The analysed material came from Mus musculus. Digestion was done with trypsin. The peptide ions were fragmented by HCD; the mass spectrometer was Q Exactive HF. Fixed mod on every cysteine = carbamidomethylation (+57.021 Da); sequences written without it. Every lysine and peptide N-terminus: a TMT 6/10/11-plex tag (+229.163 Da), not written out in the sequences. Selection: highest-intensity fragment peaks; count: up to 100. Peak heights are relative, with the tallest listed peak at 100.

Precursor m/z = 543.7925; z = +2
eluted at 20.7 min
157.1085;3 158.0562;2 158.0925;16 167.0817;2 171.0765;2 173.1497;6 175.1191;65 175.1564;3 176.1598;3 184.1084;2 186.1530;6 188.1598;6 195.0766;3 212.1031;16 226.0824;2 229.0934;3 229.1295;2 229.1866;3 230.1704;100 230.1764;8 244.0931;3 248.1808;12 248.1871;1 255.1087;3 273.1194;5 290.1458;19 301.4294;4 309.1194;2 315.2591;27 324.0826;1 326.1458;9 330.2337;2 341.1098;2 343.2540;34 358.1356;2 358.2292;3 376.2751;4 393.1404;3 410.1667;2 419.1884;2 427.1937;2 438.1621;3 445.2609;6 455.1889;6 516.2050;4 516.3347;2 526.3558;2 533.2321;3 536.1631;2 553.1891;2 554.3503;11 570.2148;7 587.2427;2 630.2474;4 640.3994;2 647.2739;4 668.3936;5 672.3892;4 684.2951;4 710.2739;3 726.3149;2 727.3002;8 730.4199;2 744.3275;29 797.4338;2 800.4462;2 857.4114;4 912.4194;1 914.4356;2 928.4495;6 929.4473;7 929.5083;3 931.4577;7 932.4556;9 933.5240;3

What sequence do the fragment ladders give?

The precursor ion at m/z 543.7925 carries charge 2+, so its neutral mass is 1085.570 Da.

From a start of water plus a proton (19.018), the y ions read from the C-terminal end:
y1 175.1191: +156.1013 = R
y2 290.1458: +115.0267 = D
y3 419.1884: +129.0426 = E
y4 533.2321: +114.0437 = N
y5 647.2739: +114.0418 = N
y6 744.3275: +97.0536 = P
The last y ion falls 342.25 short of MH+, which corresponds to L/I with the terminal +229.16

b ions in order from the N-terminus, measured from a proton (1.007):
b1 343.2540: +342.2467 = L/I with the terminal +229.16
b3 554.3503: +211.0963 = a gap (could be N + P, in either order)
b4 668.3936: +114.0433 = N
b5 797.4338: +129.0402 = E
Delta mass, final b ion to full peptide (MH+ minus water): 271.13 = a gap (could be D + R, in either order)

Matched to LPNNEDR, 1085.567 Da calc. The steps do not tell L from I, so the letters chosen there are not shown by the ladders.

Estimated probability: 99%
Fragment assignments: 157.1085 is y1-H2O, 158.0925 is y1-NH3, 175.1191 is y1, 184.1084 is int. PN-CO, 212.1031 is int. PN, 226.0824 is int. NE-H2O, 229.0934 is int. NN, 230.1704 is cleaved tag, 244.0931 is int. NE, 273.1194 is y2-NH3, 290.1458 is y2, 315.2591 is a1, 326.1458 is int. PNN, 343.2540 is b1, 358.1356 is int. NNE, 419.1884 is y3, 455.1889 is int. PNNE, 516.2050 is y4-NH3, 526.3558 is a3, 533.2321 is y4, 554.3503 is b3, 570.2148 is int. PNNED, 630.2474 is y5-NH3, 640.3994 is a4, 647.2739 is y5, 668.3936 is b4, 726.3149 is y6-H2O, 727.3002 is y6-NH3, 744.3275 is y6, 797.4338 is b5